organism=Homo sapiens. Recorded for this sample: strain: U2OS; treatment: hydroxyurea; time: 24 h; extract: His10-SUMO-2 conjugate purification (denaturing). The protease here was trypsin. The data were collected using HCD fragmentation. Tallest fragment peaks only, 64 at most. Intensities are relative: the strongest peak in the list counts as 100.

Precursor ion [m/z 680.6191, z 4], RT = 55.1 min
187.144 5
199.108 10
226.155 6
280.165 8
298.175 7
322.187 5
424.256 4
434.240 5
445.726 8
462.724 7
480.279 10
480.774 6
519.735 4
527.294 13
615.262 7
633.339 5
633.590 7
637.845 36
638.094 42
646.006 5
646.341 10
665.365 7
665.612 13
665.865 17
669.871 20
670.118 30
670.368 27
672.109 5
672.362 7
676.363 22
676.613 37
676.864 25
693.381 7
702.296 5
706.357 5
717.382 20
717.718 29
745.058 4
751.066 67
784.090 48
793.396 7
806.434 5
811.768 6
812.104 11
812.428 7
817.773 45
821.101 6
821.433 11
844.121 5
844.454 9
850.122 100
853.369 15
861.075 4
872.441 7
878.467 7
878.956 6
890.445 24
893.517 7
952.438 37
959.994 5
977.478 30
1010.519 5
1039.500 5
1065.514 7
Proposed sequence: [+43.0058]-KPTVTLTYGSSRPSIEIYRPPASR
Estimated confidence: 0.90
Modifications: carbamylation on the N-terminus; Monoisotopic mass: 2718.4453 Da; Share of listed intensity explained: 57%; Protein: Zinc finger CCCH domain-containing protein 14 (ZC3H14, Q6PJT7); Protein positions: 198-221; Neutral mass: 2718.447 Da; Stretches of unproven order: L6-T7, Y8-R12, P13-E16, I17-R19, P20-R24
Fragment annotation:
850.12	y23+++
751.07	y20+++
784.09	y21+++
817.77	y22+++
638.09	y23++++ iso1
676.61	p-NH3++++ iso1
637.85	y23++++
717.72	y19+++ iso1
676.86	p-NH3++++ iso2
676.36	p-NH3++++
717.38	y19+++
527.29	y5+
480.28	y8++
646.34	y17+++ iso1
280.17	internal-PTV-H2O
298.18	internal-PTV
693.38	y12++
878.47	y16-NH3++
1010.52	b18-NH3++
646.01	y17+++
959.99	y17-NH3++
806.43	y14-NH3++